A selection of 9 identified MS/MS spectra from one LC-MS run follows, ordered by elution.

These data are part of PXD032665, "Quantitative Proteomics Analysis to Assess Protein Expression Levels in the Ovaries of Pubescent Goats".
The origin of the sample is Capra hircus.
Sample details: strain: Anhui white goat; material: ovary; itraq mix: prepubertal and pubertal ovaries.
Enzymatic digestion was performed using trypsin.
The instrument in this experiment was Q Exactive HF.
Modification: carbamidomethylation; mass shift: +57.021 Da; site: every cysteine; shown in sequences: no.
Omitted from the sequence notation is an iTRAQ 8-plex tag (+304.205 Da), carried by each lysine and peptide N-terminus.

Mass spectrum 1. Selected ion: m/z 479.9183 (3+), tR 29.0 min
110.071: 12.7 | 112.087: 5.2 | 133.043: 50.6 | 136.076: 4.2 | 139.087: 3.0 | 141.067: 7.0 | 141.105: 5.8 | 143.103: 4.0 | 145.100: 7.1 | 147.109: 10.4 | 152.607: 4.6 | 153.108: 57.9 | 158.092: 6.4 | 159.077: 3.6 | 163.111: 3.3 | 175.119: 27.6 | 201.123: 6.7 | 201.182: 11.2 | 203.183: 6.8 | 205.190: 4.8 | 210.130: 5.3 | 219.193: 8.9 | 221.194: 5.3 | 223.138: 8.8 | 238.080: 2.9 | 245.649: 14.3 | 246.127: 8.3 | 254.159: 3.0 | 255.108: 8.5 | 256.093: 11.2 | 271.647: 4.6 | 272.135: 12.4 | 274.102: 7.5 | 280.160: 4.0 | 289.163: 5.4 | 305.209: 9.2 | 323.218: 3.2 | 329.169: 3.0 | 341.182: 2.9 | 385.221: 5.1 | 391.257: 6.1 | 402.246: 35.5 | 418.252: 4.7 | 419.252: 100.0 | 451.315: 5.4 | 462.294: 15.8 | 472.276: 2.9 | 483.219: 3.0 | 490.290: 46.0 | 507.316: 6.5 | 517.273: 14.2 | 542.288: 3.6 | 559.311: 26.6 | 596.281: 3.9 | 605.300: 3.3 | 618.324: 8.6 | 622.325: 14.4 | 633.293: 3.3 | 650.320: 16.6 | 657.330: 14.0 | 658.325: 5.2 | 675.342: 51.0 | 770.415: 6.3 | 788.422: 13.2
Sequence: NACIGTDLNR
ID confidence: 99%
Other contenders: none
Modifications: only the fixed ones; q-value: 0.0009; Measured neutral mass: 1436.733 Da
Labelled peaks:
110.071: 12.7 ? | 112.087: 5.2 Imm-R-NH3 | 133.043: 50.6 Imm-C(cam) | 136.076: 4.2 ? | 139.087: 3.0 ? | 141.067: 7.0 GT-H2O internal | 141.105: 5.8 ? | 143.103: 4.0 ? | 145.100: 7.1 ? | 147.109: 10.4 ? | 152.607: 4.6 ? | 153.108: 57.9 ? | 158.092: 6.4 y1-NH3 | 159.077: 3.6 GT internal | 163.111: 3.3 ? | 175.119: 27.6 y1 | 201.123: 6.7 ? | 201.182: 11.2 ? | 203.183: 6.8 ? | 205.190: 4.8 ? | 210.130: 5.3 ? | 219.193: 8.9 ? | 221.194: 5.3 ? | 223.138: 8.8 ? | 238.080: 2.9 ? | 245.649: 14.3 ? | 246.127: 8.3 ? | 254.159: 3.0 ? | 255.108: 8.5 ? | 256.093: 11.2 GTD-H2O internal | 271.647: 4.6 ? | 272.135: 12.4 y2-NH3 | 274.102: 7.5 GTD internal | 280.160: 4.0 ? | 289.163: 5.4 y2 | 305.209: 9.2 ? | 323.218: 3.2 ? | 329.169: 3.0 y6-H2O 2+ | 341.182: 2.9 ? | 385.221: 5.1 y3-NH3 | 391.257: 6.1 a1 | 402.246: 35.5 y3 | 418.252: 4.7 ? | 419.252: 100.0 b1 | 451.315: 5.4 ? | 462.294: 15.8 a2 | 472.276: 2.9 b2-H2O | 483.219: 3.0 ? | 490.290: 46.0 b2 | 507.316: 6.5 ? | 517.273: 14.2 y4 | 542.288: 3.6 ? | 559.311: 26.6 ? | 596.281: 3.9 ? | 605.300: 3.3 ? | 618.324: 8.6 y5 | 622.325: 14.4 a3 | 633.293: 3.3 b3-NH3 | 650.320: 16.6 b3 | 657.330: 14.0 y6-H2O | 658.325: 5.2 y6-NH3 | 675.342: 51.0 y6 | 770.415: 6.3 y7-H2O | 788.422: 13.2 y7

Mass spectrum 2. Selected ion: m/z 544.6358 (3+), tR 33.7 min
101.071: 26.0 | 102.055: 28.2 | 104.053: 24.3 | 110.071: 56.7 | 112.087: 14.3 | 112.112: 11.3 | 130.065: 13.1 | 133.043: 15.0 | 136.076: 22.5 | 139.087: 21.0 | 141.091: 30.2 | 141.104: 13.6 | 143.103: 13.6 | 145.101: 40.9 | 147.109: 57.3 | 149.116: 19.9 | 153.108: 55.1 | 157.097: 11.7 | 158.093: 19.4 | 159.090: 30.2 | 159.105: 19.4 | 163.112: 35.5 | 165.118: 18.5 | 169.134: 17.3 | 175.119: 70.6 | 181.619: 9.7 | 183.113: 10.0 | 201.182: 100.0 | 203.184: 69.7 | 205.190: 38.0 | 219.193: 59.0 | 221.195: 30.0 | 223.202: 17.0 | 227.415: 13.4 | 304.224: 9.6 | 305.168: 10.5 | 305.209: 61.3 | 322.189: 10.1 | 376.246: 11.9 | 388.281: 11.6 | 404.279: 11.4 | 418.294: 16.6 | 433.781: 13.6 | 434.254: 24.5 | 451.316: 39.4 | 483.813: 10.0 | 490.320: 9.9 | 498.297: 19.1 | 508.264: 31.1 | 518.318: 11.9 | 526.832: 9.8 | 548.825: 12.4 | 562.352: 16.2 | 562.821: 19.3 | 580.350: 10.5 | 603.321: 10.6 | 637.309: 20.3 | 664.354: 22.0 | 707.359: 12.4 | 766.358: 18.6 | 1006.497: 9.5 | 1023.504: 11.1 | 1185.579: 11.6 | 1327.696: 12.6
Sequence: EKEEWFR
ID confidence: 99%
Other contenders: none
Modifications: only the fixed ones; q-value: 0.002; Measured neutral mass: 1630.886 Da
Labelled peaks:
101.071: 26.0 ? | 102.055: 28.2 Imm-E | 104.053: 24.3 ? | 110.071: 56.7 ? | 112.087: 14.3 Imm-R-NH3 | 112.112: 11.3 ? | 130.065: 13.1 ? | 133.043: 15.0 ? | 136.076: 22.5 ? | 139.087: 21.0 ? | 141.091: 30.2 ? | 141.104: 13.6 ? | 143.103: 13.6 ? | 145.101: 40.9 ? | 147.109: 57.3 ? | 149.116: 19.9 ? | 153.108: 55.1 ? | 157.097: 11.7 ? | 158.093: 19.4 y1-NH3 | 159.090: 30.2 Imm-W | 159.105: 19.4 ? | 163.112: 35.5 ? | 165.118: 18.5 ? | 169.134: 17.3 ? | 175.119: 70.6 y1 | 181.619: 9.7 ? | 183.113: 10.0 ? | 201.182: 100.0 ? | 203.184: 69.7 ? | 205.190: 38.0 ? | 219.193: 59.0 ? | 221.195: 30.0 ? | 223.202: 17.0 ? | 227.415: 13.4 ? | 304.224: 9.6 ? | 305.168: 10.5 ? | 305.209: 61.3 ? | 322.189: 10.1 y2 | 376.246: 11.9 ? | 388.281: 11.6 ? | 404.279: 11.4 ? | 418.294: 16.6 ? | 433.781: 13.6 b2 2+ | 434.254: 24.5 b1 | 451.316: 39.4 ? | 483.813: 10.0 ? | 490.320: 9.9 ? | 498.297: 19.1 b3 2+ | 508.264: 31.1 y3 | 518.318: 11.9 ? | 526.832: 9.8 ? | 548.825: 12.4 ? | 562.352: 16.2 ? | 562.821: 19.3 b4 2+ | 580.350: 10.5 ? | 603.321: 10.6 ? | 637.309: 20.3 y4 | 664.354: 22.0 ? | 707.359: 12.4 ? | 766.358: 18.6 y5 | 1006.497: 9.5 ? | 1023.504: 11.1 ? | 1185.579: 11.6 ? | 1327.696: 12.6 ?

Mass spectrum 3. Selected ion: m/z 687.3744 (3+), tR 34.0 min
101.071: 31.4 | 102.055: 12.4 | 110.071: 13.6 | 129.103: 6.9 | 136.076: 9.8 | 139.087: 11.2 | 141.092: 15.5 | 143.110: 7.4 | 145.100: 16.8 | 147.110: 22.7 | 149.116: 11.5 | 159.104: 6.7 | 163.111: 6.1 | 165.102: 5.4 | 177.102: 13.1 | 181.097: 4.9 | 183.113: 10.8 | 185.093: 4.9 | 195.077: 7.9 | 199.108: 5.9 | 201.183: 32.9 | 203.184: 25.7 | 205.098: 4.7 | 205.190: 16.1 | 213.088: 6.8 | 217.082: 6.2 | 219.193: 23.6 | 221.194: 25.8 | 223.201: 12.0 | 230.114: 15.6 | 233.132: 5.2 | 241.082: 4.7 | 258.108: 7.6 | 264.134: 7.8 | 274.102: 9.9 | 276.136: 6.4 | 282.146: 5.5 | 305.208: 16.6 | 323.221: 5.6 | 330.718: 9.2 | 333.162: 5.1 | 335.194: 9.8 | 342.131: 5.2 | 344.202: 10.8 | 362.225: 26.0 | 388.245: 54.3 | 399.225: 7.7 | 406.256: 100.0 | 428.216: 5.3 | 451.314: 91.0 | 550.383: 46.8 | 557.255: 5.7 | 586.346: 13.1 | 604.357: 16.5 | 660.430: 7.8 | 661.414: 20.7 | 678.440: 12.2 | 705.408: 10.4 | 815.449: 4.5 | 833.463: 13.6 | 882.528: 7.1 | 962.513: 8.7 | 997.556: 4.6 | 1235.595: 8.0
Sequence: TPTTQETDGFQVK
ID confidence: 99%
Other contenders: none
Modifications: only the fixed ones; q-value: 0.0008; Measured neutral mass: 2059.101 Da
Labelled peaks:
101.071: 31.4 Imm-Q | 102.055: 12.4 Imm-E | 110.071: 13.6 ? | 129.103: 6.9 ? | 136.076: 9.8 ? | 139.087: 11.2 ? | 141.092: 15.5 ? | 143.110: 7.4 ? | 145.100: 16.8 ? | 147.110: 22.7 ? | 149.116: 11.5 ? | 159.104: 6.7 ? | 163.111: 6.1 ? | 165.102: 5.4 ? | 177.102: 13.1 ? | 181.097: 4.9 ? | 183.113: 10.8 ? | 185.093: 4.9 ? | 195.077: 7.9 ? | 199.108: 5.9 ? | 201.183: 32.9 ? | 203.184: 25.7 ? | 205.098: 4.7 ? | 205.190: 16.1 ? | 213.088: 6.8 ? | 217.082: 6.2 ? | 219.193: 23.6 ? | 221.194: 25.8 ? | 223.201: 12.0 ? | 230.114: 15.6 ? | 233.132: 5.2 ? | 241.082: 4.7 ? | 258.108: 7.6 ? | 264.134: 7.8 ? | 274.102: 9.9 TDG internal | 276.136: 6.4 ? | 282.146: 5.5 ? | 305.208: 16.6 cleaved tag | 323.221: 5.6 ? | 330.718: 9.2 ? | 333.162: 5.1 ? | 335.194: 9.8 ? | 342.131: 5.2 ? | 344.202: 10.8 ? | 362.225: 26.0 ? | 388.245: 54.3 ? | 399.225: 7.7 ? | 406.256: 100.0 b1 | 428.216: 5.3 ? | 451.314: 91.0 y1 | 550.383: 46.8 y2 | 557.255: 5.7 PTTQE internal | 586.346: 13.1 b3-H2O | 604.357: 16.5 b3 | 660.430: 7.8 y3-H2O | 661.414: 20.7 y3-NH3 | 678.440: 12.2 y3 | 705.408: 10.4 b4 | 815.449: 4.5 b5-H2O | 833.463: 13.6 b5 | 882.528: 7.1 y5 | 962.513: 8.7 b6 | 997.556: 4.6 y6 | 1235.595: 8.0 b9

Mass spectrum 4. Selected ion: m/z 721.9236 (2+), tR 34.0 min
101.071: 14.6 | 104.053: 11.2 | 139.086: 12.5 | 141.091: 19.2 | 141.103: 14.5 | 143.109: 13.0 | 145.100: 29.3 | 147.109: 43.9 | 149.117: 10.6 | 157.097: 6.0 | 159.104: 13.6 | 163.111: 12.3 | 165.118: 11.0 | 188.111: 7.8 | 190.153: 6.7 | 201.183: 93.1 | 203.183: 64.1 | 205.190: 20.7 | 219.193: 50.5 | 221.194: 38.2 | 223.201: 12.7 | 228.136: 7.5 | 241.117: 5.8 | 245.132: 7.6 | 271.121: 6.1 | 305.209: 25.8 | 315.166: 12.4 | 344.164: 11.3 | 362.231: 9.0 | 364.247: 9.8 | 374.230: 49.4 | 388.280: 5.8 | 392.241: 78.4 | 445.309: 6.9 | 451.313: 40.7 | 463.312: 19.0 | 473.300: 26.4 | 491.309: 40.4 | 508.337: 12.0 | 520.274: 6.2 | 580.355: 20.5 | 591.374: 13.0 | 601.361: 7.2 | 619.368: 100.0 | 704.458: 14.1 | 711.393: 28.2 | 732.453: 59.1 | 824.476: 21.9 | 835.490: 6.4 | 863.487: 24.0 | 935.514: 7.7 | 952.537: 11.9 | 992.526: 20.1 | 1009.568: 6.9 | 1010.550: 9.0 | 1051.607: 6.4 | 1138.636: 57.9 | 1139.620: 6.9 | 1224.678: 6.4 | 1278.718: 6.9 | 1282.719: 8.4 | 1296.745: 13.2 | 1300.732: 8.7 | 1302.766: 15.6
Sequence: SVQLMEK
ID confidence: 99%
Other contenders: none
Modifications: only the fixed ones; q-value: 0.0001; Measured neutral mass: 1441.833 Da
Labelled peaks:
101.071: 14.6 Imm-Q | 104.053: 11.2 Imm-M | 139.086: 12.5 ? | 141.091: 19.2 ? | 141.103: 14.5 ? | 143.109: 13.0 ? | 145.100: 29.3 ? | 147.109: 43.9 ? | 149.117: 10.6 ? | 157.097: 6.0 ? | 159.104: 13.6 ? | 163.111: 12.3 ? | 165.118: 11.0 ? | 188.111: 7.8 ? | 190.153: 6.7 ? | 201.183: 93.1 ? | 203.183: 64.1 ? | 205.190: 20.7 ? | 219.193: 50.5 ? | 221.194: 38.2 ? | 223.201: 12.7 ? | 228.136: 7.5 ? | 241.117: 5.8 ? | 245.132: 7.6 ? | 271.121: 6.1 ? | 305.209: 25.8 cleaved tag | 315.166: 12.4 ? | 344.164: 11.3 ? | 362.231: 9.0 ? | 364.247: 9.8 a1 | 374.230: 49.4 ? | 388.280: 5.8 ? | 392.241: 78.4 b1 | 445.309: 6.9 ? | 451.313: 40.7 y1 | 463.312: 19.0 a2 | 473.300: 26.4 b2-H2O | 491.309: 40.4 b2 | 508.337: 12.0 ? | 520.274: 6.2 ? | 580.355: 20.5 y2 | 591.374: 13.0 a3 | 601.361: 7.2 b3-H2O | 619.368: 100.0 b3 | 704.458: 14.1 a4 | 711.393: 28.2 y3 | 732.453: 59.1 b4 | 824.476: 21.9 y4 | 835.490: 6.4 a5 | 863.487: 24.0 b5 | 935.514: 7.7 y5-NH3 | 952.537: 11.9 y5 | 992.526: 20.1 b6 | 1009.568: 6.9 ? | 1010.550: 9.0 ? | 1051.607: 6.4 y6 | 1138.636: 57.9 ? | 1139.620: 6.9 ? | 1224.678: 6.4 ? | 1278.718: 6.9 ? | 1282.719: 8.4 ? | 1296.745: 13.2 ? | 1300.732: 8.7 ? | 1302.766: 15.6 ?

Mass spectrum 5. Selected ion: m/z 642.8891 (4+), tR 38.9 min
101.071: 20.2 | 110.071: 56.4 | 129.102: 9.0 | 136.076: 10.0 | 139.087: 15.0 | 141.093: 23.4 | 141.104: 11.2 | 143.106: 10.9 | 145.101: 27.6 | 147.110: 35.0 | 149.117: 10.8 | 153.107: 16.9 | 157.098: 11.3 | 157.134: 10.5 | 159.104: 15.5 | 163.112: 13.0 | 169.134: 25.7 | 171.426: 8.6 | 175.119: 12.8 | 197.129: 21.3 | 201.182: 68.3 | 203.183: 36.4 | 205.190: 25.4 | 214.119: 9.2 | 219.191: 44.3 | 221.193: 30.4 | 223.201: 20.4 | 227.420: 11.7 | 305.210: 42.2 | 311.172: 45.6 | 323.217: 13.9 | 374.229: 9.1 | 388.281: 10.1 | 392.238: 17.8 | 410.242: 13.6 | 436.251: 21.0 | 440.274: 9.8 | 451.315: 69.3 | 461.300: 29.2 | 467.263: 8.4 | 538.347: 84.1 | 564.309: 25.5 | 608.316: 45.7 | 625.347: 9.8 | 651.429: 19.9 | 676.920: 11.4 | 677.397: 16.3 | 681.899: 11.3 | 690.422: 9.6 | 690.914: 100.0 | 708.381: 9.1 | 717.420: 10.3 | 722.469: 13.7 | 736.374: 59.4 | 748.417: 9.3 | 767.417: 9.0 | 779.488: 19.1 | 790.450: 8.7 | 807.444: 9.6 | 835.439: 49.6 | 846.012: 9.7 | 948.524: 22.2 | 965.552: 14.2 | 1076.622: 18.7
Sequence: STDQVIKPVNVGALSK
ID confidence: 99%
Other contenders: none
Modifications: only the fixed ones; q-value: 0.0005; Measured neutral mass: 2567.527 Da
Labelled peaks:
101.071: 20.2 Imm-Q | 110.071: 56.4 ? | 129.102: 9.0 ? | 136.076: 10.0 ? | 139.087: 15.0 ? | 141.093: 23.4 ? | 141.104: 11.2 ? | 143.106: 10.9 ? | 145.101: 27.6 ? | 147.110: 35.0 ? | 149.117: 10.8 ? | 153.107: 16.9 ? | 157.098: 11.3 ? | 157.134: 10.5 ? | 159.104: 15.5 ? | 163.112: 13.0 ? | 169.134: 25.7 ? | 171.426: 8.6 ? | 175.119: 12.8 ? | 197.129: 21.3 ? | 201.182: 68.3 ? | 203.183: 36.4 ? | 205.190: 25.4 ? | 214.119: 9.2 ? | 219.191: 44.3 ? | 221.193: 30.4 ? | 223.201: 20.4 ? | 227.420: 11.7 ? | 305.210: 42.2 cleaved tag | 311.172: 45.6 PVN internal | 323.217: 13.9 ? | 374.229: 9.1 ? | 388.281: 10.1 ? | 392.238: 17.8 b1 | 410.242: 13.6 ? | 436.251: 21.0 ? | 440.274: 9.8 ? | 451.315: 69.3 y1 | 461.300: 29.2 ? | 467.263: 8.4 ? | 538.347: 84.1 y2 | 564.309: 25.5 ? | 608.316: 45.7 b3 | 625.347: 9.8 ? | 651.429: 19.9 y3 | 676.920: 11.4 ? | 677.397: 16.3 ? | 681.899: 11.3 ? | 690.422: 9.6 ? | 690.914: 100.0 b7 2+ | 708.381: 9.1 a4 | 717.420: 10.3 ? | 722.469: 13.7 y4 | 736.374: 59.4 b4 | 748.417: 9.3 ? | 767.417: 9.0 ? | 779.488: 19.1 y5 | 790.450: 8.7 ? | 807.444: 9.6 a5 | 835.439: 49.6 b5 | 846.012: 9.7 ? | 948.524: 22.2 b6 | 965.552: 14.2 ? | 1076.622: 18.7 ?

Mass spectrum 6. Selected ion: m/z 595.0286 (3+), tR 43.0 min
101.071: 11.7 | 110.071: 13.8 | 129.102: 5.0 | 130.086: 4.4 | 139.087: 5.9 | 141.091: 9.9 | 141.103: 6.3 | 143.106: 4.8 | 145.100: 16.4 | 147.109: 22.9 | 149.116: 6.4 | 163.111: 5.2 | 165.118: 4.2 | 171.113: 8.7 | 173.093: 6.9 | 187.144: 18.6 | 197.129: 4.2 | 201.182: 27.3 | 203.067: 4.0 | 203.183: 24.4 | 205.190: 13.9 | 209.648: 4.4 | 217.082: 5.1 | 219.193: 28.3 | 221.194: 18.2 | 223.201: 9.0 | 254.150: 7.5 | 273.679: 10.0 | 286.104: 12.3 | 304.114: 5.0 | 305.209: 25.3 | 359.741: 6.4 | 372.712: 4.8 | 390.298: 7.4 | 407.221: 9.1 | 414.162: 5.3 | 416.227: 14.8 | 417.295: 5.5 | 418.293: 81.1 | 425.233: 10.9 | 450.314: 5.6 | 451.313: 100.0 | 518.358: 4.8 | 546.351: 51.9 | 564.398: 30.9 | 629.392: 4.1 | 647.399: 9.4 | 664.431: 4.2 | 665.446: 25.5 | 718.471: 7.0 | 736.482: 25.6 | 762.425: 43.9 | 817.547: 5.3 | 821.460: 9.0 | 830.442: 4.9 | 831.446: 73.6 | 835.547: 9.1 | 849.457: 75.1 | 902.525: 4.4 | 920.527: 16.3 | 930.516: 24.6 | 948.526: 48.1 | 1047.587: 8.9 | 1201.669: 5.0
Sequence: IQTDSVVATLK
ID confidence: 99%
Other contenders: none
Modifications: only the fixed ones; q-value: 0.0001; Measured neutral mass: 1782.064 Da
Labelled peaks:
101.071: 11.7 Imm-Q | 110.071: 13.8 ? | 129.102: 5.0 ? | 130.086: 4.4 ? | 139.087: 5.9 ? | 141.091: 9.9 ? | 141.103: 6.3 ? | 143.106: 4.8 ? | 145.100: 16.4 ? | 147.109: 22.9 ? | 149.116: 6.4 ? | 163.111: 5.2 ? | 165.118: 4.2 ? | 171.113: 8.7 VA internal | 173.093: 6.9 AT internal | 187.144: 18.6 ? | 197.129: 4.2 ? | 201.182: 27.3 ? | 203.067: 4.0 DS internal | 203.183: 24.4 ? | 205.190: 13.9 ? | 209.648: 4.4 ? | 217.082: 5.1 TD internal | 219.193: 28.3 ? | 221.194: 18.2 ? | 223.201: 9.0 ? | 254.150: 7.5 ? | 273.679: 10.0 ? | 286.104: 12.3 TDS-H2O internal | 304.114: 5.0 TDS internal | 305.209: 25.3 cleaved tag | 359.741: 6.4 y4-H2O 2+ | 372.712: 4.8 ? | 390.298: 7.4 a1 | 407.221: 9.1 ? | 414.162: 5.3 ? | 416.227: 14.8 ? | 417.295: 5.5 ? | 418.293: 81.1 b1 | 425.233: 10.9 ? | 450.314: 5.6 ? | 451.313: 100.0 y1 | 518.358: 4.8 a2 | 546.351: 51.9 b2 | 564.398: 30.9 y2 | 629.392: 4.1 b3-H2O | 647.399: 9.4 b3 | 664.431: 4.2 ? | 665.446: 25.5 y3 | 718.471: 7.0 y4-H2O | 736.482: 25.6 y4 | 762.425: 43.9 b4 | 817.547: 5.3 y5-H2O | 821.460: 9.0 a5 | 830.442: 4.9 ? | 831.446: 73.6 b5-H2O | 835.547: 9.1 y5 | 849.457: 75.1 b5 | 902.525: 4.4 ? | 920.527: 16.3 a6 | 930.516: 24.6 b6-H2O | 948.526: 48.1 b6 | 1047.587: 8.9 b7 | 1201.669: 5.0 b9-H2O

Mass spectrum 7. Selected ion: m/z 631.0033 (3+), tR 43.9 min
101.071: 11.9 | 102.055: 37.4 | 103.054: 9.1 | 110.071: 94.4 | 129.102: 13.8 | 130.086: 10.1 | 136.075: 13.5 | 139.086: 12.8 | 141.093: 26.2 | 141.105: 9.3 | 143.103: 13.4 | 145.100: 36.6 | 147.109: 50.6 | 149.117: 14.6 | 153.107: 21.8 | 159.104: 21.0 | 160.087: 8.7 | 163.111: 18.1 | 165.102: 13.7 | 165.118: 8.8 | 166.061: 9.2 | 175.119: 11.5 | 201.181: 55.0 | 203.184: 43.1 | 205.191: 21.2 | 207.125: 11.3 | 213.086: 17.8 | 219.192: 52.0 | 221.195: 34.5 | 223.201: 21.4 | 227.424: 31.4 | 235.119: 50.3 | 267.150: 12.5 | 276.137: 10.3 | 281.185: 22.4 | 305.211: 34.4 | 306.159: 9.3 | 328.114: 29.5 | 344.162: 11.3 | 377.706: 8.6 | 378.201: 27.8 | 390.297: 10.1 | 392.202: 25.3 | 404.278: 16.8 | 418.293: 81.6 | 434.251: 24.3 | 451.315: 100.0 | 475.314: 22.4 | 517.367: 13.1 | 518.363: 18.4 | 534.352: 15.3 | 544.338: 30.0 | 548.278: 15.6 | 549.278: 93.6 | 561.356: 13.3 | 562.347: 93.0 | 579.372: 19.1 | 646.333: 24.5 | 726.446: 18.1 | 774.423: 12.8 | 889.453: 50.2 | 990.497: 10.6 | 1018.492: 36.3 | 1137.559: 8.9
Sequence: LGSPDDEFFQK
ID confidence: 99%
Other contenders: none
Modifications: only the fixed ones; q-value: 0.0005; Measured neutral mass: 1889.988 Da
Labelled peaks:
101.071: 11.9 Imm-Q | 102.055: 37.4 Imm-E | 103.054: 9.1 ? | 110.071: 94.4 ? | 129.102: 13.8 ? | 130.086: 10.1 ? | 136.075: 13.5 ? | 139.086: 12.8 ? | 141.093: 26.2 ? | 141.105: 9.3 ? | 143.103: 13.4 ? | 145.100: 36.6 ? | 147.109: 50.6 ? | 149.117: 14.6 ? | 153.107: 21.8 ? | 159.104: 21.0 ? | 160.087: 8.7 ? | 163.111: 18.1 ? | 165.102: 13.7 ? | 165.118: 8.8 ? | 166.061: 9.2 ? | 175.119: 11.5 ? | 201.181: 55.0 ? | 203.184: 43.1 ? | 205.191: 21.2 ? | 207.125: 11.3 ? | 213.086: 17.8 ? | 219.192: 52.0 ? | 221.195: 34.5 ? | 223.201: 21.4 ? | 227.424: 31.4 ? | 235.119: 50.3 ? | 267.150: 12.5 ? | 276.137: 10.3 ? | 281.185: 22.4 ? | 305.211: 34.4 cleaved tag | 306.159: 9.3 ? | 328.114: 29.5 PDD internal | 344.162: 11.3 ? | 377.706: 8.6 ? | 378.201: 27.8 ? | 390.297: 10.1 a1 | 392.202: 25.3 ? | 404.278: 16.8 ? | 418.293: 81.6 b1 | 434.251: 24.3 ? | 451.315: 100.0 y1 | 475.314: 22.4 b2 | 517.367: 13.1 ? | 518.363: 18.4 ? | 534.352: 15.3 a3 | 544.338: 30.0 b3-H2O | 548.278: 15.6 ? | 549.278: 93.6 ? | 561.356: 13.3 ? | 562.347: 93.0 b3 | 579.372: 19.1 y2 | 646.333: 24.5 ? | 726.446: 18.1 y3 | 774.423: 12.8 b5 | 889.453: 50.2 b6 | 990.497: 10.6 a7 | 1018.492: 36.3 b7 | 1137.559: 8.9 ?

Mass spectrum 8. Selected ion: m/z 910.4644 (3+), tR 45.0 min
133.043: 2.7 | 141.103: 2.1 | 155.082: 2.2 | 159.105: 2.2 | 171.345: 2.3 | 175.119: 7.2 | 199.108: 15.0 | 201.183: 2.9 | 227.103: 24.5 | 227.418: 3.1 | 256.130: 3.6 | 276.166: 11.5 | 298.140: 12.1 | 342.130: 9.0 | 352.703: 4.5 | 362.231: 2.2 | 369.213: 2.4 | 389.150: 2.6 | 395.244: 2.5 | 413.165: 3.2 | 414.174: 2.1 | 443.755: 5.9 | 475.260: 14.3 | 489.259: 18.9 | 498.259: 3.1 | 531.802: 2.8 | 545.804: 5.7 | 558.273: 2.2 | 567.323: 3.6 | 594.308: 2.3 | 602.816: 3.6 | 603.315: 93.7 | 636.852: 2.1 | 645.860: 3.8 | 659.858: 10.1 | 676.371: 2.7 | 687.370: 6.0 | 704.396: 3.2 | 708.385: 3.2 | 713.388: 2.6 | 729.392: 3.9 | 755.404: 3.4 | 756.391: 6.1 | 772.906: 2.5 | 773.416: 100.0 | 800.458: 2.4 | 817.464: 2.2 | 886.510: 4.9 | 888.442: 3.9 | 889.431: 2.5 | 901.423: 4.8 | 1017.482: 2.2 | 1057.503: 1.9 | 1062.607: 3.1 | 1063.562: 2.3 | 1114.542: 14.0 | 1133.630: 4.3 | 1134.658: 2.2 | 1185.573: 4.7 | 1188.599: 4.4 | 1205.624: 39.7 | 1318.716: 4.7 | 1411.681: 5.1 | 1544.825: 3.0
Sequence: GRGELCLDLPEAPEDPGTLETR
ID confidence: 99%
Other contenders: none
Modifications: only the fixed ones; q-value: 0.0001; Measured neutral mass: 2728.371 Da
Labelled peaks:
133.043: 2.7 Imm-C(cam) | 141.103: 2.1 ? | 155.082: 2.2 PG internal | 159.105: 2.2 ? | 171.345: 2.3 ? | 175.119: 7.2 y1 | 199.108: 15.0 PE-CO internal | 201.183: 2.9 ? | 227.103: 24.5 PE internal | 227.418: 3.1 ? | 256.130: 3.6 PGT internal | 276.166: 11.5 y2 | 298.140: 12.1 PEA internal | 342.130: 9.0 PED internal | 352.703: 4.5 b4 2+ | 362.231: 2.2 b1 | 369.213: 2.4 PGTL internal | 389.150: 2.6 CLD internal | 395.244: 2.5 ? | 413.165: 3.2 APED internal | 414.174: 2.1 ? | 443.755: 5.9 ? | 475.260: 14.3 ? | 489.259: 18.9 b6 2+ | 498.259: 3.1 PGTLE internal | 531.802: 2.8 ? | 545.804: 5.7 b7 2+ | 558.273: 2.2 ? | 567.323: 3.6 ? | 594.308: 2.3 b8-H2O 2+ | 602.816: 3.6 ? | 603.315: 93.7 b8 2+ | 636.852: 2.1 ? | 645.860: 3.8 ? | 659.858: 10.1 b9 2+ | 676.371: 2.7 y6 | 687.370: 6.0 b4-NH3 | 704.396: 3.2 b4 | 708.385: 3.2 b10 2+ | 713.388: 2.6 ? | 729.392: 3.9 ? | 755.404: 3.4 y7-H2O | 756.391: 6.1 y7-NH3 | 772.906: 2.5 b11 2+ | 773.416: 100.0 y7 | 800.458: 2.4 b5-NH3 | 817.464: 2.2 ? | 886.510: 4.9 ? | 888.442: 3.9 y8 | 889.431: 2.5 ? | 901.423: 4.8 ? | 1017.482: 2.2 y9 | 1057.503: 1.9 ? | 1062.607: 3.1 ? | 1063.562: 2.3 ? | 1114.542: 14.0 y10 | 1133.630: 4.3 ? | 1134.658: 2.2 ? | 1185.573: 4.7 y11 | 1188.599: 4.4 b8-NH3 | 1205.624: 39.7 b8 | 1318.716: 4.7 b9 | 1411.681: 5.1 y13 | 1544.825: 3.0 ?

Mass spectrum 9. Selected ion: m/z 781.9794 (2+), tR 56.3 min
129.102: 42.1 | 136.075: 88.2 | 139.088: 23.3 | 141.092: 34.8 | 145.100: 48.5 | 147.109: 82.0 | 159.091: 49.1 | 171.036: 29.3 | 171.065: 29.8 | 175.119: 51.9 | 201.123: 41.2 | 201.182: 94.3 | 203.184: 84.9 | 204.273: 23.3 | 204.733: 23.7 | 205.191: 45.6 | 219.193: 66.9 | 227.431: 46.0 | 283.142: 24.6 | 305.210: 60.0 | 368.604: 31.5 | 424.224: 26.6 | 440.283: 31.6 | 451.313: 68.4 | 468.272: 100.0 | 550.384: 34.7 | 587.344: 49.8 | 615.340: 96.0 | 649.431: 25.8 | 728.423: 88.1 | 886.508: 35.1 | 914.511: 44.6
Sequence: YFLWVVK
ID confidence: 95%
Other contenders: none
Modifications: only the fixed ones; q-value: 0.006; Measured neutral mass: 1561.944 Da
Labelled peaks:
129.102: 42.1 ? | 136.075: 88.2 Imm-Y | 139.088: 23.3 ? | 141.092: 34.8 ? | 145.100: 48.5 ? | 147.109: 82.0 ? | 159.091: 49.1 Imm-W | 171.036: 29.3 ? | 171.065: 29.8 ? | 175.119: 51.9 ? | 201.123: 41.2 ? | 201.182: 94.3 ? | 203.184: 84.9 ? | 204.273: 23.3 ? | 204.733: 23.7 ? | 205.191: 45.6 ? | 219.193: 66.9 ? | 227.431: 46.0 ? | 283.142: 24.6 ? | 305.210: 60.0 cleaved tag | 368.604: 31.5 ? | 424.224: 26.6 ? | 440.283: 31.6 a1 | 451.313: 68.4 y1 | 468.272: 100.0 b1 | 550.384: 34.7 y2 | 587.344: 49.8 a2 | 615.340: 96.0 b2 | 649.431: 25.8 ? | 728.423: 88.1 b3 | 886.508: 35.1 a4 | 914.511: 44.6 b4